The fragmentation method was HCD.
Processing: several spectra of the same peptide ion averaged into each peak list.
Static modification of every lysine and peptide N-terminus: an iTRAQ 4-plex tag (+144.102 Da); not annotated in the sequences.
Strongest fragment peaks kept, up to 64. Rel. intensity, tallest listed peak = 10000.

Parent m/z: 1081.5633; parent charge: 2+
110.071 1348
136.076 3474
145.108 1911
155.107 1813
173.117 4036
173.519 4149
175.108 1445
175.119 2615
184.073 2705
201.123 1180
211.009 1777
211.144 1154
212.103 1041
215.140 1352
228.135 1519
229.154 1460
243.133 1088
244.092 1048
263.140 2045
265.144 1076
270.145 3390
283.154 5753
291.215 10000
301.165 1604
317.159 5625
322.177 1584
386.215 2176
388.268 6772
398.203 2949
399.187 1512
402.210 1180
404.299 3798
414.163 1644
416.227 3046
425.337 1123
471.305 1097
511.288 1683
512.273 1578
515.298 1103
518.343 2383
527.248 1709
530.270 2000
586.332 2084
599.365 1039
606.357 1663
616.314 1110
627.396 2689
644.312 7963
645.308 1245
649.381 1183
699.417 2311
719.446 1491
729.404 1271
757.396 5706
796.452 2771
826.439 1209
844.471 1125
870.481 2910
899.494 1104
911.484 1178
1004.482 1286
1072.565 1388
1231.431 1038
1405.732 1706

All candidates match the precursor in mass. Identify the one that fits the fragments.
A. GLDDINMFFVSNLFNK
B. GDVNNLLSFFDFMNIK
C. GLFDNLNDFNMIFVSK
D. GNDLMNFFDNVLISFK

The answer is B.

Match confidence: very high
Fragment annotation:
145.11	intact tag
291.22	y1
317.16	b2
404.30	y2
416.23	b3
518.34	y3
530.27	b4
616.31	a5
644.31	b5
645.31	b5 M+1
649.38	y4
729.40	a6
757.40	b6
796.45	y5
870.48	b7
911.48	y6
1072.57	prec-H2O++
1405.73	y10